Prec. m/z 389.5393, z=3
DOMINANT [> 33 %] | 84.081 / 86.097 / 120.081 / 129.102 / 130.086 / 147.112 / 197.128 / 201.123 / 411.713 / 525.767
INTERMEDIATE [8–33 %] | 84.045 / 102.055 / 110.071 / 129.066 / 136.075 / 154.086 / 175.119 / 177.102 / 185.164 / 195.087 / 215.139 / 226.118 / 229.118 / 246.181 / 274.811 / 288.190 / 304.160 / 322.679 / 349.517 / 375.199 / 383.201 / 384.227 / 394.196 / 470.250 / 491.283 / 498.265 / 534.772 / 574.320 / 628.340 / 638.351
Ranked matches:
  VEGDKFSGTVK (0.99)
PTMs: none | Formula: C51H83N13O18 | Calculated mass: 1165.5979 Da | Precursor error: -1.6 ppm | Bond coverage: 5 of 10 | From protein: Carbon monoxide dehydrogenase subunit G (RAM_09505, A0A9R0U780) | Protein positions: 38-48 | Residues the ladder does not order: V1-E2, G3-K5, S7-T9
Ion assignments: 84.045 imm. E-H2O | 84.081 imm. K-NH3 | 102.055 imm. E | 120.081 imm. F | 129.102 y1-H2O | 130.086 y1-NH3 | 147.112 y1 | 201.123 a2 | 229.118 b2 | 246.181 y2 | 491.283 y5 | 638.351 y6

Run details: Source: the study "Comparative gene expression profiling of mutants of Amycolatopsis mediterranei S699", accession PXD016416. Sample from Amycolatopsis mediterranei S699. Experimental condition: material: cells. Digestion protease: trypsin. MS used: Q Exactive.